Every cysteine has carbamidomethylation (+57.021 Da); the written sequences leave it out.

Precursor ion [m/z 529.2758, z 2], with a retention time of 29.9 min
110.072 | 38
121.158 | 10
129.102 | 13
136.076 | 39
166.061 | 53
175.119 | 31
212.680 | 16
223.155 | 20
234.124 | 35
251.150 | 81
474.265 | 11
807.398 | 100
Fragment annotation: 175.119 y1 | 807.398 y7 | 251.150 b2 | 223.155 a2 | 110.072 H immonium
Best candidate: LHPTAFTDR
ID confidence: fairly confident, 90%
Modified residues: none
Share of listed intensity explained: 60%
Backbone bonds with an ion: 2 of 8
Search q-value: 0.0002
Measured neutral mass: 1056.537 Da
Order not fixed by the main ion series: L1-H2, P3-D8

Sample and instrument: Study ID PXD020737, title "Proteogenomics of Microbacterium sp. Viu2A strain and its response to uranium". Organism: Microbacterium sp. Sample details: strain: Viu2A. The proteins were cleaved with trypsin. Note that the instrument was Q Exactive HF.